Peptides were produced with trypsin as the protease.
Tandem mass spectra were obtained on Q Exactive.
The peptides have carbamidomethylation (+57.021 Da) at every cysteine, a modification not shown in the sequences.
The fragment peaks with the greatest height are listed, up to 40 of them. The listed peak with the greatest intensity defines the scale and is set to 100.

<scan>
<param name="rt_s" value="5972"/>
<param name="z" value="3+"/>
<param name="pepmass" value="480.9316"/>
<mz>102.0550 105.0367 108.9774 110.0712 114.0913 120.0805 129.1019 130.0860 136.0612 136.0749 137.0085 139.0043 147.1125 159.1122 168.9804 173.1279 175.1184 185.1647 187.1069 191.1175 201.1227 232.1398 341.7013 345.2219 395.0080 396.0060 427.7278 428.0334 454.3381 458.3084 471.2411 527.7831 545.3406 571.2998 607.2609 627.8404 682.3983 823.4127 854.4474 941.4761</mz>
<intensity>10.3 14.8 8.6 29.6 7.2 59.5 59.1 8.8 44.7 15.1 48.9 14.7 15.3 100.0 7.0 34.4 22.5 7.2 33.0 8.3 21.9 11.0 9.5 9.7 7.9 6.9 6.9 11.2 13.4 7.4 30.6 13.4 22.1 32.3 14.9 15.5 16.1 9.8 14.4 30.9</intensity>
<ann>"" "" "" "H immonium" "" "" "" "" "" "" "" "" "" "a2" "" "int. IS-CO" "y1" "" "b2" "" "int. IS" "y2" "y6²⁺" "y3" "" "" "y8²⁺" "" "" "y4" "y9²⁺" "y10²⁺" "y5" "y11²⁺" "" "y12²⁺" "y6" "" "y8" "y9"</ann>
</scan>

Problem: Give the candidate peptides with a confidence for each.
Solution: {"SVISLSGDHSIIGR": "99%"}

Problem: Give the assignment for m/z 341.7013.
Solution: The m/z 341.7013 peak is y6²⁺, meaning the last 6 residues (HSIIGR), charge 2+.

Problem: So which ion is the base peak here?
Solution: For m/z 159.1122, the assignment is a2: the first 2 residues (SV), charge 1+, minus CO.

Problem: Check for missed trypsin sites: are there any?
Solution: No, none.